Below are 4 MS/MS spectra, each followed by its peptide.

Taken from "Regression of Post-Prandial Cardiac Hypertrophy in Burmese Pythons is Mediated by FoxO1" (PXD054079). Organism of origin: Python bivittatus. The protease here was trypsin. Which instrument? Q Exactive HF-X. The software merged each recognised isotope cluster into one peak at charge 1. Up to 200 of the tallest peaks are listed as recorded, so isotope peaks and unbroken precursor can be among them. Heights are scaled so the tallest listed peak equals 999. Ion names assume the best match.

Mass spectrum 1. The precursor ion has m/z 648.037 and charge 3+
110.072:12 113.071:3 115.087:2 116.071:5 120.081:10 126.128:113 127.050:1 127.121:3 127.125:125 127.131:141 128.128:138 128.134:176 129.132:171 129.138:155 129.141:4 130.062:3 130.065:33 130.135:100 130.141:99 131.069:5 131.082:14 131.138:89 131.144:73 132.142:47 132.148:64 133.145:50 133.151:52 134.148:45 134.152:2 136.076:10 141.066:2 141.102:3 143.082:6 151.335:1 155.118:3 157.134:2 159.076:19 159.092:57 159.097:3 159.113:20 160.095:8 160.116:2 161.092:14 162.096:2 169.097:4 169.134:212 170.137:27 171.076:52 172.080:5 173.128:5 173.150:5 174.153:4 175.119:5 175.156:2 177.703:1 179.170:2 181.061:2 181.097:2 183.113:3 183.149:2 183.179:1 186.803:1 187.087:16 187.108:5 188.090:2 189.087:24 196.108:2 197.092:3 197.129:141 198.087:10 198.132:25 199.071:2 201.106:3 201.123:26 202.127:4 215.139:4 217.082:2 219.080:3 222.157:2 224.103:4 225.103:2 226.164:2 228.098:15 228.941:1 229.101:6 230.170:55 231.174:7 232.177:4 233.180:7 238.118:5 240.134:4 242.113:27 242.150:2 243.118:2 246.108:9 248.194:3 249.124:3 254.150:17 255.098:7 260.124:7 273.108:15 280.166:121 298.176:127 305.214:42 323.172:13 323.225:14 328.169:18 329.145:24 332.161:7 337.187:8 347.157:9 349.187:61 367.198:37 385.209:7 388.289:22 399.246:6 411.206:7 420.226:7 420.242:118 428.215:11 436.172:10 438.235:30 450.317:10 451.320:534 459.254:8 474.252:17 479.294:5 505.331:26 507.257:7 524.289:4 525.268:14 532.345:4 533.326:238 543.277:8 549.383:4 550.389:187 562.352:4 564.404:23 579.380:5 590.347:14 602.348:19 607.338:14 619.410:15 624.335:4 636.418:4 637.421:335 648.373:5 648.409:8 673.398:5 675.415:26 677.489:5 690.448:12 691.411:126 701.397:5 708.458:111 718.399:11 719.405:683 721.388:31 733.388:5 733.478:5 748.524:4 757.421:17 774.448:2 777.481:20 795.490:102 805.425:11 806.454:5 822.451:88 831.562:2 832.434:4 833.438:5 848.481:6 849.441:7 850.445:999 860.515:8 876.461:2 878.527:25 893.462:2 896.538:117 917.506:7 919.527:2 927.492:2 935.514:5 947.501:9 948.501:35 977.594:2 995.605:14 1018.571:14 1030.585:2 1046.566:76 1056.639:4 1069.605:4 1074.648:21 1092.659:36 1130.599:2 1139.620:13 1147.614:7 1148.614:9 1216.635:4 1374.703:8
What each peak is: 451.320 y1 +K[TMTpro], 226.164 y1²⁺, 550.389 y2 +V, 637.421 y3 +S, 708.458 y4 +A, 795.490 y5 +S, 896.538 y6 +T, 995.605 y7 +V, 1092.659 y8 +P, 420.242 b1 +[TMTpro]-D, 533.326 b2 +L, 719.405 b3 +W, 850.445 b4 +M, 947.501 b5 +P, 1046.566 b6 +V, 1147.614 b7 +T, 619.410 y3-H2O, 690.448 y4-H2O, 777.481 y5-H2O, 878.527 y6-H2O, 977.594 y7-H2O, 1074.648 y8-H2O, 701.397 b3-H2O, 832.434 b4-H2O, 1216.635 b8-H2O, 1374.703 b10-H2O, 505.331 a2, 691.411 a3, 822.451 a4, 1018.571 a6, 131.082 int SA-CO, 141.066 int SA-H2O, 159.076 int SA, 159.113 int SV-CO, 161.092 int TS-CO, 169.097 int SV-H2O, 169.134 int PV-CO, 171.076 int TS-H2O, 173.128 int VT-CO, 183.113 int VT-H2O, 187.108 int SV, 189.087 int TS, 197.129 int PV, 201.106 int MP-CO, 201.123 int VT, 228.098 int SAS-H2O, 229.101 int MP, 242.113 int TSA-H2O, 246.108 int SAS, 260.124 int TSA, 280.166 int PVT-H2O, 298.176 int PVT, 328.169 int MPV, 347.157 int TSAS, 385.209 int PVTS, 543.277 int PVTSAS, 159.092 W immonium, 305.214 cleaved tag, 126.128 reporter, 127.121 reporter, 127.125 reporter, 127.131 reporter, 128.128 reporter, 128.134 reporter, 129.132 reporter, 129.138 reporter, 129.141 reporter, 130.135 reporter, 130.141 reporter, 131.138 reporter, 131.144 reporter, 132.142 reporter, 132.148 reporter, 133.145 reporter, 133.151 reporter, 134.148 reporter, 134.152 reporter, 160.095 W immonium iso1, 160.116 int SV-CO iso1, 162.096 int TS-CO iso1, 170.137 int PV-CO iso1, 172.080 int TS-H2O iso1, 198.132 int PV iso1, 202.127 int VT iso1, 243.118 int TSA-H2O iso1, 1148.614 b7 iso1
Match: [TMTpro]-DLWMPVTSASVK[TMTpro]
Estimated confidence: confident
Alternative assignments: -

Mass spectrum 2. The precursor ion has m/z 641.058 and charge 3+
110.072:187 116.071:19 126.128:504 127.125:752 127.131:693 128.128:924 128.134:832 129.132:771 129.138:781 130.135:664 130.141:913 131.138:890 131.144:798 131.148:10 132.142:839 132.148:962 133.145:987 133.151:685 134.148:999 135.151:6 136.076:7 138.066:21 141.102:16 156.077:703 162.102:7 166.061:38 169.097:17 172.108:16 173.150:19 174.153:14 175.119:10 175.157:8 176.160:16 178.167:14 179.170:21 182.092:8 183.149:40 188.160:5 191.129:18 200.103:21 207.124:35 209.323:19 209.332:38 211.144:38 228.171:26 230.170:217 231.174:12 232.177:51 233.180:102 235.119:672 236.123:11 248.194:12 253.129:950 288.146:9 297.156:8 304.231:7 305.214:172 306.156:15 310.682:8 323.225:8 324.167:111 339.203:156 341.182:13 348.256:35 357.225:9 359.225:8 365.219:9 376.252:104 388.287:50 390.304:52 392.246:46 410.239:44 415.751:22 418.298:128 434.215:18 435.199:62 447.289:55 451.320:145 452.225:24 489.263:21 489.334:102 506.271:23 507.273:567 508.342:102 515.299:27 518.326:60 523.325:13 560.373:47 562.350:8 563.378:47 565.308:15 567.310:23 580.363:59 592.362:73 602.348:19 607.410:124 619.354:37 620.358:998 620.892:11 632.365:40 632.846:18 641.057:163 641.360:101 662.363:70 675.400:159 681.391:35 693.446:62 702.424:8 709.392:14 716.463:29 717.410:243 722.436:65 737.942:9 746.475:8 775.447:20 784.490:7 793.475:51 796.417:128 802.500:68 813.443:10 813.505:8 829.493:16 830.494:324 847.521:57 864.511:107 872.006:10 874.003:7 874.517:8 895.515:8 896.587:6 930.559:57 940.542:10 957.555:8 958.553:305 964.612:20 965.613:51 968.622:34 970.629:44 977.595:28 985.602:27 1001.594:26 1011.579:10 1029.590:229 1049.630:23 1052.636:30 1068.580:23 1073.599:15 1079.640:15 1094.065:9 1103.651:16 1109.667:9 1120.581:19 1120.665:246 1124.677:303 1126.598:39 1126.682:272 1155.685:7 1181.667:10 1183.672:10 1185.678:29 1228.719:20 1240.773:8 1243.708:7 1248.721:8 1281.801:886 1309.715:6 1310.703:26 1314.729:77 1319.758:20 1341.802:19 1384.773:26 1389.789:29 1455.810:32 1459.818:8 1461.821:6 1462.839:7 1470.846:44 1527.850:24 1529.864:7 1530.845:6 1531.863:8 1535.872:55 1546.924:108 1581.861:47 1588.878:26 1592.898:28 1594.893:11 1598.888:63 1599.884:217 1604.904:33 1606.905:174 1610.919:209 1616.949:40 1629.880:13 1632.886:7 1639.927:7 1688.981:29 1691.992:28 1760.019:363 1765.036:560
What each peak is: 451.320 y1 +K[TMTpro], 580.363 y2 +E, 693.446 y3 +L, 563.378 y4²⁺ +K[TMTpro], 1240.773 y5 +D, 620.892 y5²⁺, 702.424 y6²⁺ +Y, 737.942 y7²⁺ +A, 376.252 b1 +[TMTpro]-A, 447.289 b2 +A, 518.326 b3 +A, 681.391 b4 +Y, 796.417 b5 +D, 1228.719 b6 +K[TMTpro], 1341.802 b7 +L, 1470.846 b8 +E, 562.350 y2-H2O, 348.256 a1, 641.057 prec³⁺, 136.076 Y immonium, 305.214 cleaved tag, 126.128 reporter, 127.125 reporter, 127.131 reporter, 128.128 reporter, 128.134 reporter, 129.132 reporter, 129.138 reporter, 130.135 reporter, 130.141 reporter, 131.138 reporter, 131.144 reporter, 131.148 reporter, 132.142 reporter, 132.148 reporter, 133.145 reporter, 133.151 reporter, 134.148 reporter, 135.151 reporter
Match: [TMTpro]-AAAYDK[TMTpro]LEK[TMTpro]
Estimated confidence: probable
Alternative assignments: -

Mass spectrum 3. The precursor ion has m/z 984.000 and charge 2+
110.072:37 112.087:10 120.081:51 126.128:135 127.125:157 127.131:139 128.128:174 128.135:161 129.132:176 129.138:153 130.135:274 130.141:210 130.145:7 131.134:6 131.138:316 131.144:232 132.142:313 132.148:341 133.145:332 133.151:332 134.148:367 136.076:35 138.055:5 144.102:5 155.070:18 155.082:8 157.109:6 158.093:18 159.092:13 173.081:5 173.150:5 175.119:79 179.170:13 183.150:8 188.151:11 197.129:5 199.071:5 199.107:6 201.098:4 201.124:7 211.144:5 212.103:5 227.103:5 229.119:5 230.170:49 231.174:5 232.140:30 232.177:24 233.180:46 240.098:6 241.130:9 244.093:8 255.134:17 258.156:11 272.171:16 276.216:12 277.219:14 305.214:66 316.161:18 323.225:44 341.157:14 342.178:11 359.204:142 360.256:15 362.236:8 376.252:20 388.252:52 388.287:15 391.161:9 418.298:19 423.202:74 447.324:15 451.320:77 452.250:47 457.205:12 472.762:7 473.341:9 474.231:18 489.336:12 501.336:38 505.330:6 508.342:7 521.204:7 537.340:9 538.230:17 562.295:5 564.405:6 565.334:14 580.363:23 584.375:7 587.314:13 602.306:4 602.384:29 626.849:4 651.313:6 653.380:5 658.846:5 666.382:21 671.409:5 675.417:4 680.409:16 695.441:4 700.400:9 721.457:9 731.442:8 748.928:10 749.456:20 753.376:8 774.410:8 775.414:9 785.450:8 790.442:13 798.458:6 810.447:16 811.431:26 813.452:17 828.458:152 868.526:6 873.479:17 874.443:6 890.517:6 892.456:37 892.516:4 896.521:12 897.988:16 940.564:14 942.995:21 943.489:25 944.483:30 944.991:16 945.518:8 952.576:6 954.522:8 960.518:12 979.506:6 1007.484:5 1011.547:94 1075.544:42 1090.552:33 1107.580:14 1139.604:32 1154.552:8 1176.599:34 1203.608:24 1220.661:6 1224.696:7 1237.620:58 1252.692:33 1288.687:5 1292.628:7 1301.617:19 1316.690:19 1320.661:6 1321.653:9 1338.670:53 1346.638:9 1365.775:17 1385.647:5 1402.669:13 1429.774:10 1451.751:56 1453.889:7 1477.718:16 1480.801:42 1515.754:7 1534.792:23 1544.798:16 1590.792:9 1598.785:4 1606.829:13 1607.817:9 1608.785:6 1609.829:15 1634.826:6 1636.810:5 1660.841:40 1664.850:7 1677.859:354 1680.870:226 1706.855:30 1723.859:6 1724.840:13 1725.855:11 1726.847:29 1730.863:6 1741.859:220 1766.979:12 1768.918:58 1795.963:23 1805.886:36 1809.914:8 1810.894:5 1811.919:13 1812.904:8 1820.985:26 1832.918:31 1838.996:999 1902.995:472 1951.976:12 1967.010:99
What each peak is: 175.119 y1 +R, 423.202 y3 +TM[Oxidation], 538.230 y4 +D, 651.313 y5 +L, 892.456 y7 +QI, 1007.484 y8 +D, 1154.552 y9 +F, 1301.617 y10 +F, 1402.669 y11 +T, 1515.754 y12 +L, 452.250 b1 +[TMTpro]-M[Oxidation], 565.334 b2 +L, 666.382 b3 +T, 813.452 b4 +F, 960.518 b5 +F, 1075.544 b6 +D, 1203.608 b7 +Q, 1316.690 b8 +I, 1429.774 b9 +L, 1544.798 b10 +D, 157.109 y1-H2O, 158.093 y1-NH3, 258.156 y2-CH4SO, 359.204 y3-CH4SO, 474.231 y4-CH4SO, 521.204 y4-NH3, 587.314 y5-CH4SO, 700.400 y6-CH4SO, 828.458 y7-CH4SO, 874.443 y7-H2O, 943.489 y8-CH4SO, 1090.552 y9-CH4SO, 1237.620 y10-CH4SO, 1338.670 y11-CH4SO, 1385.647 y11-NH3, 1451.751 y12-CH4SO, 501.336 b2-CH4SO, 602.384 b3-CH4SO, 749.456 b4-CH4SO, 896.521 b5-CH4SO, 1011.547 b6-CH4SO, 1139.604 b7-CH4SO, 1252.692 b8-CH4SO, 1365.775 b9-CH4SO, 1480.801 b10-CH4SO, 537.340 a2, 1288.687 a8, 112.087 R-NH3 immonium, 120.081 F immonium, 305.214 cleaved tag, 126.128 reporter, 127.125 reporter, 127.131 reporter, 128.128 reporter, 128.135 reporter, 129.132 reporter, 129.138 reporter, 130.135 reporter, 130.141 reporter, 130.145 reporter, 131.134 reporter, 131.138 reporter, 131.144 reporter, 132.142 reporter, 132.148 reporter, 133.145 reporter, 133.151 reporter, 134.148 reporter
Match: [TMTpro]-M[Oxidation]LTFFDQILDTM[Oxidation]R
Estimated confidence: probable
Alternative assignments: -

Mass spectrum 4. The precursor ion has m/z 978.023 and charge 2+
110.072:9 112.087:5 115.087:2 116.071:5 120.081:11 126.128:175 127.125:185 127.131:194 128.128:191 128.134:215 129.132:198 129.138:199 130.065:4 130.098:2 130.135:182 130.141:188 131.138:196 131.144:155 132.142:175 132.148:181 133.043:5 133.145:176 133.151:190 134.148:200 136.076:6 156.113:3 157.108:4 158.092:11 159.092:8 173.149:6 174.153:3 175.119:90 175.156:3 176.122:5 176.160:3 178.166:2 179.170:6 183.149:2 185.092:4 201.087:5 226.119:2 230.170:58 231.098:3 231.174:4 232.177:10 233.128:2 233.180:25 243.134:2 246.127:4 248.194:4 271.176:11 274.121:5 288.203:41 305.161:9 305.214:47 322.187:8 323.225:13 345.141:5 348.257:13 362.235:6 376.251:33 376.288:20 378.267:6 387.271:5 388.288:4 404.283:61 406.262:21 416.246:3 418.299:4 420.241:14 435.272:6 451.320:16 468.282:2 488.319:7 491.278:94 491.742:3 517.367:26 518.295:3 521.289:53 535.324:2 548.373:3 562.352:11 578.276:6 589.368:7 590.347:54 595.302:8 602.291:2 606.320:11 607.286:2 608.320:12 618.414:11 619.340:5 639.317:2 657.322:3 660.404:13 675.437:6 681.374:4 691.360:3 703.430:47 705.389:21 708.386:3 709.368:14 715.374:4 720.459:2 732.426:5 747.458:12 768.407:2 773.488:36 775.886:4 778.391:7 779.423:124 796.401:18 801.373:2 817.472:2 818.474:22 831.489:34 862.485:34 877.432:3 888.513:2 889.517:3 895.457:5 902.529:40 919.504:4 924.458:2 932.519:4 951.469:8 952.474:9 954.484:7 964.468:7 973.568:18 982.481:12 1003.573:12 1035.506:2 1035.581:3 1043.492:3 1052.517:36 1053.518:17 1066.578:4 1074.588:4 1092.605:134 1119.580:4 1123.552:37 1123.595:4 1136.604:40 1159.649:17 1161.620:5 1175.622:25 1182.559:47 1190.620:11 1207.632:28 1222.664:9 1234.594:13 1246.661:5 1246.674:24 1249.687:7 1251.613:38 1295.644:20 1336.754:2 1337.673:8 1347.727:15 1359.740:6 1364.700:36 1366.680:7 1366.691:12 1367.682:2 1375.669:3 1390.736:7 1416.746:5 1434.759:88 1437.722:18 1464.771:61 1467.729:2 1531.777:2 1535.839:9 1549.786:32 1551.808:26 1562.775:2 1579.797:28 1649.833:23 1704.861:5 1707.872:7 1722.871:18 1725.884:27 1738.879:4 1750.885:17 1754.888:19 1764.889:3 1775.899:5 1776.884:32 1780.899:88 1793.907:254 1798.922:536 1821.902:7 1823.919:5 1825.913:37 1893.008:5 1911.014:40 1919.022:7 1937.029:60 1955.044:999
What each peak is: 175.119 y1 +R, 288.203 y2 +I, 387.271 y3 +V, 488.319 y4 +T, 589.368 y5 +T, 660.404 y6 +A, 773.488 y7 +L, 902.529 y8 +E, 973.568 y9 +A, 1159.649 y10 +W, 1246.674 y11 +S, 1347.727 y12 +T, 1434.759 y13 +S, 1549.786 y14 +D, 406.262 b1 +[TMTpro]-T, 521.289 b2 +D, 608.320 b3 +S, 709.368 b4 +T, 796.401 b5 +S, 982.481 b6 +W, 1182.559 b8 +AE, 1295.644 b9 +L, 1366.691 b10 +A, 1467.729 b11 +T, 157.108 y1-H2O, 158.092 y1-NH3, 271.176 y2-NH3, 1416.746 y13-H2O, 1531.777 y14-H2O, 691.360 b4-H2O, 778.391 b5-H2O, 964.468 b6-H2O, 1035.506 b7-H2O, 1649.833 b13-H2O, 378.267 a1, 681.374 a4, 768.407 a5, 954.484 a6, 1955.044 prec, 112.087 R-NH3 immonium, 159.092 W immonium, 305.214 cleaved tag, 126.128 reporter, 127.125 reporter, 127.131 reporter, 128.128 reporter, 128.134 reporter, 129.132 reporter, 129.138 reporter, 130.135 reporter, 130.141 reporter, 131.138 reporter, 131.144 reporter, 132.142 reporter, 132.148 reporter, 133.145 reporter, 133.151 reporter, 134.148 reporter, 176.122 y1 iso1
Match: [TMTpro]-TDSTSWAELATTVIR
Estimated confidence: confident
Alternative assignments: -